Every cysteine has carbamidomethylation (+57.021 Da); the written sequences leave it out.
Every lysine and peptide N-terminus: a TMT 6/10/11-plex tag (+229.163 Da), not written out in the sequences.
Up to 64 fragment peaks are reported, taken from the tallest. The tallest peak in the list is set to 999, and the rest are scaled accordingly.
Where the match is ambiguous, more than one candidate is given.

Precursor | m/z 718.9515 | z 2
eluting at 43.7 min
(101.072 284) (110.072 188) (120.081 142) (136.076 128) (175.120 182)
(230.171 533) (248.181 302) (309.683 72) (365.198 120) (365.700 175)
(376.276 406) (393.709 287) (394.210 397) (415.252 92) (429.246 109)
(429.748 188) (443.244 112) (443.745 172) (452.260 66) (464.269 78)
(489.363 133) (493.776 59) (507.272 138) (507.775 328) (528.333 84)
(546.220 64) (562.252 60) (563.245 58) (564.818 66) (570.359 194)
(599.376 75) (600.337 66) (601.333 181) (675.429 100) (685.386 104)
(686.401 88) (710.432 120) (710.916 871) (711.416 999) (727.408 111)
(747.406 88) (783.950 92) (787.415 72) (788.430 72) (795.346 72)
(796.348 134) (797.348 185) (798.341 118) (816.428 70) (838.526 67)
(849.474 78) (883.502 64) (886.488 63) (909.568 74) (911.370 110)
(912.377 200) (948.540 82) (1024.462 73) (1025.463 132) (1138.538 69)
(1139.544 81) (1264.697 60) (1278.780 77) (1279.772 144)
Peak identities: 376.276 [y1] | 489.363 [y2] | 838.526 [y5] | 909.568 [y6] | 415.252 [b2] | 528.333 [b3] | 599.376 [b4] | 686.401 [b5] | 849.474 [b6] | 948.540 [b7] | 710.432 [precursor-NH3(2+)] | 101.072 [immonium Q] | 136.076 [immonium Y] | 230.171 [tag ion]
Proposed peptides: {"GQLASYVLK": 0.90}
PTMs: only the fixed ones | Molecular formula: C61[13C]8H115N13[15N]2O17 | Mass error: +5.6 ppm | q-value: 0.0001 | Measured neutral mass: 1435.888 Da

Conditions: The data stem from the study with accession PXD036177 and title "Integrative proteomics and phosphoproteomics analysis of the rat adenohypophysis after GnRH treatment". Sample from Rattus norvegicus. The sample: material: adenohypophysis; multiplexed conditions: negative control and GnRH (gonadorelin) treated. Digestion enzyme: trypsin. The measurements used Q Exactive HF as the mass spectrometer and HCD for fragmentation.